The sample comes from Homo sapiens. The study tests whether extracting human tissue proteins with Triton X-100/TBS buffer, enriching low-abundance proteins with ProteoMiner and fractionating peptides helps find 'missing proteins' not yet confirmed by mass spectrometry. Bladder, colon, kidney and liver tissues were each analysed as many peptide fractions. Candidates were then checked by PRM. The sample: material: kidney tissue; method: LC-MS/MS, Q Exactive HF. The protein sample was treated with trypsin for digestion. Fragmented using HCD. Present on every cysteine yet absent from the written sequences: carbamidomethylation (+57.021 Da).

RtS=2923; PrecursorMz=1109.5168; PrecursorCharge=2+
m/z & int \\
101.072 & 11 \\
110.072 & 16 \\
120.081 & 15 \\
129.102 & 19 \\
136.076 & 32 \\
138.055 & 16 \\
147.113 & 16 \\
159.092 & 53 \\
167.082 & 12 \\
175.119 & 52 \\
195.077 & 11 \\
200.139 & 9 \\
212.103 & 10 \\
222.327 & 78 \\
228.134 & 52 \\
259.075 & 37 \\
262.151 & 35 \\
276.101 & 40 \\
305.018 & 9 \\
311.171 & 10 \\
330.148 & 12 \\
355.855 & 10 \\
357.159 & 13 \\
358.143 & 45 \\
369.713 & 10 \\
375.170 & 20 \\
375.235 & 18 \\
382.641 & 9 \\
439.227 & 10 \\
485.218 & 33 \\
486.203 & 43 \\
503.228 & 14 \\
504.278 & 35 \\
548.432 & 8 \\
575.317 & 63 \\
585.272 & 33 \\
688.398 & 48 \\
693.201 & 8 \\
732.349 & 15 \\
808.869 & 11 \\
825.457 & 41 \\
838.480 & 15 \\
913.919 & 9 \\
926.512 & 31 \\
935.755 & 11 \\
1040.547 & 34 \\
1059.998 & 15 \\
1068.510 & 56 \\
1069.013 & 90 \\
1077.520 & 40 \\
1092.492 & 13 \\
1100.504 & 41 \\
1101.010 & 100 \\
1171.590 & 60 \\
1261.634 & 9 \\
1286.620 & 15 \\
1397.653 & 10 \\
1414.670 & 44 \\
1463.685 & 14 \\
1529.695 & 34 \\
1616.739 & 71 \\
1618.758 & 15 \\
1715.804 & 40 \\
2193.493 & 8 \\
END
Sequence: QM(ox)VQVSDQDMNTHLAEISR
P(correct): 99%
Modifications: oxidation on M2 | Formula: C89H148N28O34S2 | Monoisotopic mass: 2217.0154 Da | Intensity explained: 68% | Backbone bonds with an ion: 17 of 18 | From protein: Plexin-B2 (PLXNB2, O15031) | Residues: 1761-1779 | Species: Homo sapiens | Measured neutral mass: 2217.019 Da | Residues the ladder does not order: Q1-M2
Interpreted peaks:
101.07: a1
110.07: imm H
175.12: y1
200.14: int VQ-CO
212.10: b2-CH4SO
228.13: int VQ
259.08: b2-NH3
262.15: y2
276.10: b2
311.17: b3-CH4SO
357.16: b3-H2O
358.14: b3-NH3
375.17: b3
375.24: y3
439.23: b4-CH4SO
485.22: b4-H2O
486.20: b4-NH3
503.23: b4
504.28: y4
575.32: y5
585.27: b5-NH3
688.40: y6
808.87: y14++
825.46: y7
913.92: y16-NH3++
926.51: y8
1040.55: y9
1077.52: parent-CH4SO++
1100.50: parent-H2O++
1101.01: parent-NH3++
1171.59: y10
1286.62: y11
1397.65: y12-NH3
1414.67: y12
1529.70: y13
1616.74: y14
1715.80: y15